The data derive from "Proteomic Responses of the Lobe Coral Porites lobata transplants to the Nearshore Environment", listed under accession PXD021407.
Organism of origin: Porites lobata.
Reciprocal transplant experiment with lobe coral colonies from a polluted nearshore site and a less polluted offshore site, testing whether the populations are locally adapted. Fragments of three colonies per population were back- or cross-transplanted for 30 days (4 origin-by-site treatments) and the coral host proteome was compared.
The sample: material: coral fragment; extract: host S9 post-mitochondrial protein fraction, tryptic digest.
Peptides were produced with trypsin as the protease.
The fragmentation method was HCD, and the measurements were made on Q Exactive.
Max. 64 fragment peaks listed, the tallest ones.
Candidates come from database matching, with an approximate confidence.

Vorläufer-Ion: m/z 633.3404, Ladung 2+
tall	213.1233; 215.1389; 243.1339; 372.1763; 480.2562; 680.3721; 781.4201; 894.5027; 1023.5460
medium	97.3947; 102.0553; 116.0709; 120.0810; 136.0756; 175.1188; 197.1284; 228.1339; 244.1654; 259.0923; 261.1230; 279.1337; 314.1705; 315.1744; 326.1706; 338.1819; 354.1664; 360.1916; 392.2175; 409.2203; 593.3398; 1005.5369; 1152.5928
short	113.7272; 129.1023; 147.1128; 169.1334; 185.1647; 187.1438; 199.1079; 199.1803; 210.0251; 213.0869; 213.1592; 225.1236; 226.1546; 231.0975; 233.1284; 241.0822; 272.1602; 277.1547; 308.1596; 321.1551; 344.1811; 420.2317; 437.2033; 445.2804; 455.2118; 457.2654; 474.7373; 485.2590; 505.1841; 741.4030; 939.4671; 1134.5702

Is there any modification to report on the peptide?
None.

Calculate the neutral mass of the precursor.
Taking the proton mass 1.00728 off the m/z and then multiplying by 2 gives 1264.666 Da.

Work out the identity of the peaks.
175.1188  y1
338.1819  y2
409.2203  y3
480.2562  y4
593.3398  y5
680.3721  y6
781.4201  y7
894.5027  y8
1023.5460  y9
1152.5928  y10
243.1339  b2
372.1763  b3
485.2590  b4
321.1551  y2-NH3
1005.5369  y9-H2O
1134.5702  y10-H2O
225.1236  b2-H2O
354.1664  b3-H2O
215.1389  a2
344.1811  a3
457.2654  a4
231.0975  internal EE-CO
241.0822  internal EE-H2O
259.0923  internal EE
272.1602  internal SIA
102.0553  Imm-E
136.0756  Imm-Y

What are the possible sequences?
IEELTSIAAYR (0.99)

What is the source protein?
glutathione transferase (PLOB_00035254, A0ABN8SA42), residues 188 to 198.